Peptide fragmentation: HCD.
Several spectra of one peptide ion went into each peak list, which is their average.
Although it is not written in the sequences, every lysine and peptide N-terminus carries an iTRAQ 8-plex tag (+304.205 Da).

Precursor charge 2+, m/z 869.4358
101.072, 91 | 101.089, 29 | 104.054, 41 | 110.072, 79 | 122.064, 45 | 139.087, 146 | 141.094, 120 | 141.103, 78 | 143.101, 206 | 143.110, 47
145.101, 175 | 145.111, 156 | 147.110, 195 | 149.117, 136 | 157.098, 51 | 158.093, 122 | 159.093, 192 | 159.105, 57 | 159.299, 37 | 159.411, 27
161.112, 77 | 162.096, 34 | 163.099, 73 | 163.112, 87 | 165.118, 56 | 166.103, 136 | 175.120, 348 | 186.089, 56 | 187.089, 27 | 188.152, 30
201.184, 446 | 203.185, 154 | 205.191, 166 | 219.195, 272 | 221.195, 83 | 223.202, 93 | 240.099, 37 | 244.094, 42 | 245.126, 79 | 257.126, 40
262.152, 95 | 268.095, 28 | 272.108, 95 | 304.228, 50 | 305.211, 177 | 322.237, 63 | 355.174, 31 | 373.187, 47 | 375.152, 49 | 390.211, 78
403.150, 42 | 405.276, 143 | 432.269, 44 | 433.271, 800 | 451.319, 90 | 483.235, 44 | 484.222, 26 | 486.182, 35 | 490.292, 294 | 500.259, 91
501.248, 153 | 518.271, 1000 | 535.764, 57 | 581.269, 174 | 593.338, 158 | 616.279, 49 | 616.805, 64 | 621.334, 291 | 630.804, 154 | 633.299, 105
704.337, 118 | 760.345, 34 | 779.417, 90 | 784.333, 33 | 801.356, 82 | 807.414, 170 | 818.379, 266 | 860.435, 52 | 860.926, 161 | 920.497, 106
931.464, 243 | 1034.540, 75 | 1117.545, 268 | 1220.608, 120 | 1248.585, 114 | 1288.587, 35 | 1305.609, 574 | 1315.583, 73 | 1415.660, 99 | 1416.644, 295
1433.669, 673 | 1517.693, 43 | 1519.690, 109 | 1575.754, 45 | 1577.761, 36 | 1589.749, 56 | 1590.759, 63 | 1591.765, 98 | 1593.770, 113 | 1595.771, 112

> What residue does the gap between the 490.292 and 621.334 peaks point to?
Taking the difference yields 131.042, in agreement with methionine (M), residue mass 131.040.

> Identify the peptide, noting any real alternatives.
#1 QGMWLNADQQSR (0.99)

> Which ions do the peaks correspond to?
518.271: y(4), 433.271: b(1), 1305.609: y(11), 175.120: y(1), 490.292: b(2), 621.334: b(3), 1117.545: y(9), 818.379: y(7), 931.464: y(8), 159.093: immonium W, 305.211: cleaved tag, 807.414: b(4), 860.926: precursor-NH3 2+, 593.338: a(3), 501.248: y(4)-NH3, 405.276: a(1), 158.093: y(1)-NH3, 1220.608: b(8), 704.337: y(6), 1248.585: y(10), 920.497: b(5), 633.299: y(5), 262.152: y(2), 101.072: immonium Q, 500.259: y(4)-H2O, 779.417: a(4), 801.356: y(7)-NH3, 245.126: y(2)-NH3, 390.211: y(3), 1034.540: b(6), 186.089: internal NA, 860.435: precursor-H2O 2+, 616.279: y(5)-NH3, 375.152: internal GMW, 373.187: y(3)-NH3, 244.094: internal DQ, 104.054: immonium M, 257.126: internal QQ, 1288.587: y(11)-NH3

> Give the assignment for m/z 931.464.
m/z: 931.464 | Ion: y(8) | Description: the last 8 residues (LNADQQSR), charge 1+

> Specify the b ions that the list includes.
b1, b2, b3, b4, b5, b6 and b8.